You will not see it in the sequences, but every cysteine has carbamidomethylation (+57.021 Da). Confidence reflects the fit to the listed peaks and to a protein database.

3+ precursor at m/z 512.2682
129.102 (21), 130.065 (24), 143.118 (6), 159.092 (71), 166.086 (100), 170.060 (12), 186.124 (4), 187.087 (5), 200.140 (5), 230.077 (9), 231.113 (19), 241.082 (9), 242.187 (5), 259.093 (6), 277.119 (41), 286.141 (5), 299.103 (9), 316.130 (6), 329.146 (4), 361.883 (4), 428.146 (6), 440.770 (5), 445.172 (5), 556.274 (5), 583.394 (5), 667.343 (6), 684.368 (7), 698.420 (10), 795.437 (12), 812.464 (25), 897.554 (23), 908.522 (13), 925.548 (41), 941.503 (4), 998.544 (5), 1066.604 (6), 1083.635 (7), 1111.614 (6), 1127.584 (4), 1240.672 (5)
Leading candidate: KLKNVDNIWEEF
Reliability: very strong
PTMs: none; Monoisotopic mass: 1533.7827 Da; Bonds covered: 7 of 11; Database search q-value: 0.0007; Taxon: Caenorhabditis elegans; Measured neutral mass: 1533.783 Da; Order taken from the database: K1-L2, K3-V5, W9-E10
Fragment matches: 159.092 immonium W, 166.086 y1+, 230.077 int. DN, 241.082 int. EE-H2O, 242.187 b2+, 259.093 int. EE, 277.119 y2-H2O+, 316.130 int. WE, 329.146 int. NVD, 445.172 int. WEE, 583.394 b5+, 698.420 b6+, 795.437 b7-NH3+, 812.464 b7+, 897.554 a8+, 908.522 b8-NH3+, 925.548 b8+, 1240.672 b10+

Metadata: Biological source: Caenorhabditis elegans. Proteins were subjected to digestion with chymotrypsin.